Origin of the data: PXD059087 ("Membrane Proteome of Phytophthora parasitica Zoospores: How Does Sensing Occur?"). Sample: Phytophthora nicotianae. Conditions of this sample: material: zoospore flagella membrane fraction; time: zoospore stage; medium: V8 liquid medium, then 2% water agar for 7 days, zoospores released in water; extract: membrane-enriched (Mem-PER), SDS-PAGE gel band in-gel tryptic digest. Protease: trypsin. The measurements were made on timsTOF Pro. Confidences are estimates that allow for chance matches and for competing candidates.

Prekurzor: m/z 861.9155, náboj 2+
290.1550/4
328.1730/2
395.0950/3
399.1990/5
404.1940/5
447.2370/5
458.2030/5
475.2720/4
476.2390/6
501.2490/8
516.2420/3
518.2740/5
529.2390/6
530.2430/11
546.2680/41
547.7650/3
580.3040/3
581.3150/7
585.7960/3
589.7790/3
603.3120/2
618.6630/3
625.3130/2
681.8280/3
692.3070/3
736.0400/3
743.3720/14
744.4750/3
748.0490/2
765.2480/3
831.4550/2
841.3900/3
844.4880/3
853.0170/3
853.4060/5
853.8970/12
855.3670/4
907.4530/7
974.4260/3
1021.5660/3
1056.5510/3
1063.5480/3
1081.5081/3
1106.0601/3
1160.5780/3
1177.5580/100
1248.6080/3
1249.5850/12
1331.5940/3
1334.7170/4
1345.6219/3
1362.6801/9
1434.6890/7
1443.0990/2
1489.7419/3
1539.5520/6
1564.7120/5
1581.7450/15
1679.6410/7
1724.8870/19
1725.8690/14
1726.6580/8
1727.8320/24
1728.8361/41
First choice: AAFANAPSSYYEYIR
Posterior probability: 90%
Error: +6.7 ppm
Share of listed intensity explained: 39%
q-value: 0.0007
Observed mass: 1721.816 Da
Matched peaks: 290.16 (b3), 404.19 (internal-AFAN), 458.20 (b5-NH3), 518.27 (a6), 529.24 (b6-NH3), 546.27 (b6), 580.30 (y4), 625.31 (b7-H2O), 681.83 (y11^2), 743.37 (y5), 853.41 (prec-NH3^2), 1177.56 (y9), 1248.61 (y10), 1345.62 (y11-NH3)